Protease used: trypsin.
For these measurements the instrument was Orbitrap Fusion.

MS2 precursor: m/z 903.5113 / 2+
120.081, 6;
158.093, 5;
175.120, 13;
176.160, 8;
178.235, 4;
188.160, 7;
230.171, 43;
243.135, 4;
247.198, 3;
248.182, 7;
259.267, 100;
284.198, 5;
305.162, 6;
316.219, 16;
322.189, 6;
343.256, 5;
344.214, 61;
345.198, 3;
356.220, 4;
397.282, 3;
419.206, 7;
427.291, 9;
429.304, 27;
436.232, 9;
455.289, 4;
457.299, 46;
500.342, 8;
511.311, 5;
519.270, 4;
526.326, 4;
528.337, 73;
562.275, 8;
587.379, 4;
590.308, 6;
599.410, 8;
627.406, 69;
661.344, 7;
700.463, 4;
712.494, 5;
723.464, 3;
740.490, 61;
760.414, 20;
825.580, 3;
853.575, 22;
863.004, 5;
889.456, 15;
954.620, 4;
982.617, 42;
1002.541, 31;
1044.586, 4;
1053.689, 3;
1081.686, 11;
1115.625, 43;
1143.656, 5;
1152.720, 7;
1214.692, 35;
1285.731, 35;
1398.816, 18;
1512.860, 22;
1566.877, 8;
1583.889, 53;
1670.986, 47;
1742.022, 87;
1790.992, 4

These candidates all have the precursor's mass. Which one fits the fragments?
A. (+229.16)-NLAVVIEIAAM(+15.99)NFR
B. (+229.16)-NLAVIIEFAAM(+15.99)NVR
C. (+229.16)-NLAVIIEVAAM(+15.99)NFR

C fits best. The b and y ion matches total 10 for A, 9 for B and 12 for C.

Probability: 99%
Matched peaks: y1+ (175.120) | y2+ (322.189) | y3+ (436.232) | b1+ (344.214) | b2+ (457.299) | b3+ (528.337) | b4+ (627.406) | b5+ (740.490) | b6+ (853.575) | b7+ (982.617) | b8+ (1081.686) | b9+ (1152.720) | y1-NH3+ (158.093) | y2-NH3+ (305.162) | y3-NH3+ (419.206) | y4-CH4SO+ (519.270) | y5-CH4SO+ (590.308) | y6-CH4SO+ (661.344) | y7-CH4SO+ (760.414) | y8-CH4SO+ (889.456) | y9-CH4SO+ (1002.541) | y10-CH4SO+ (1115.625) | y11-CH4SO+ (1214.692) | y12-CH4SO+ (1285.731) | y13-CH4SO+ (1398.816) | b3-NH3+ (511.311) | b5-NH3+ (723.464) | a1+ (316.219) | a2+ (429.304) | a3+ (500.342) | a4+ (599.410) | a5+ (712.494) | a6+ (825.580) | a7+ (954.620) | a8+ (1053.689) | IE internal (243.135) | LAV internal (284.198) | IIE internal (356.220) | LAVI internal (397.282) | VIIE internal (455.289) | imm(F) (120.081) | intact tag (230.171)